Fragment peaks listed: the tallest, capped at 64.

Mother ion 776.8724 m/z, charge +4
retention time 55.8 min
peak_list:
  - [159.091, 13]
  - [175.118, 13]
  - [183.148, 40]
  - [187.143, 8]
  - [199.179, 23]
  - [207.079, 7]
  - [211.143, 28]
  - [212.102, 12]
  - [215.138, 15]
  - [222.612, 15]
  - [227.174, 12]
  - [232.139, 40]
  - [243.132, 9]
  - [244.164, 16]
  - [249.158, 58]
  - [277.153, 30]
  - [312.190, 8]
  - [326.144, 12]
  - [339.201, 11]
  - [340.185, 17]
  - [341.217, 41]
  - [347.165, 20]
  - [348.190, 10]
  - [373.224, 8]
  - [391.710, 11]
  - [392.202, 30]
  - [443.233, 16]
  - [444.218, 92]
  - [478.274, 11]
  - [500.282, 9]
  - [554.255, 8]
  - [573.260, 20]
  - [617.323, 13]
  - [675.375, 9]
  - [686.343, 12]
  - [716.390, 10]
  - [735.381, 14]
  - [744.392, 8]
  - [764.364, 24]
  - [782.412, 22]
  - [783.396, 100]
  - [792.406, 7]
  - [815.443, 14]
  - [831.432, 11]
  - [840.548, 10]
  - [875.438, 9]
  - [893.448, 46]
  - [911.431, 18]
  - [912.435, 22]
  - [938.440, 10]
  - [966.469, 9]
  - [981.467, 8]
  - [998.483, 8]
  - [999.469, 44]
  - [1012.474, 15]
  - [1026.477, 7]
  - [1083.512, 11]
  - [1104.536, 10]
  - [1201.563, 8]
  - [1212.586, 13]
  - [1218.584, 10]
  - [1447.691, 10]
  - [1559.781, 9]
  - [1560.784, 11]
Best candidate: KLMAQYGTPNNIDIWM(ox)GGVSEPLEPN(deam)GR (prob. 0.80) or KLMAQYGTPNNIDIW(ox)MGGVSEPLEPN(deam)GR (prob. 0.20)
The site of the modification is ambiguous.
Observed mass: 3103.460 Da
Annotation (best match): 783.396 y7, 444.218 y4, 893.448 b8, 999.469 y9, 183.148 int. PL-CO, 232.139 y2, 392.202 y7^2, 211.143 int. PL, 912.435 y8, 573.260 y5, 347.165 y3, 340.185 int. EPL, 215.138 int. LE-CO, 222.612 y4^2, 735.381 b6, 159.091 imm W, 1212.586 y12, 175.118 y1, 326.144 int. PNN, 212.102 int. PN, 686.343 y6, 1560.784 b14 M+1, 938.440 b16-NH3^2, 1218.584 b11, 1104.536 b10, 243.132 int. LE, 1559.781 b14, 875.438 b8-H2O, 373.224 b3, 554.255 int. PNNID, 981.467 y9-H2O, 1201.563 b11-NH3, 792.406 b7

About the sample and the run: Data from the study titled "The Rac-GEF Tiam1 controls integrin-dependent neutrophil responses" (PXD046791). The material is from Mus musculus. The study asks how the Rac-GEF Tiam1 controls neutrophil adhesion, migration and effector responses. Proteins binding nucleotide-free GST-Rac1-G15A were pulled down from fMLP-stimulated wild type and Tiam1 knockout mouse neutrophils and identified by mass spectrometry. The sample: material: neutrophils; treatment: fMLP; bait GST-Rac1-G15A; extract: GST-Rac1-G15A pull-down, high-pH reversed-phase fractions. Enzyme: trypsin. MS2 spectra: HCD, acquired on Orbitrap Fusion Lumos.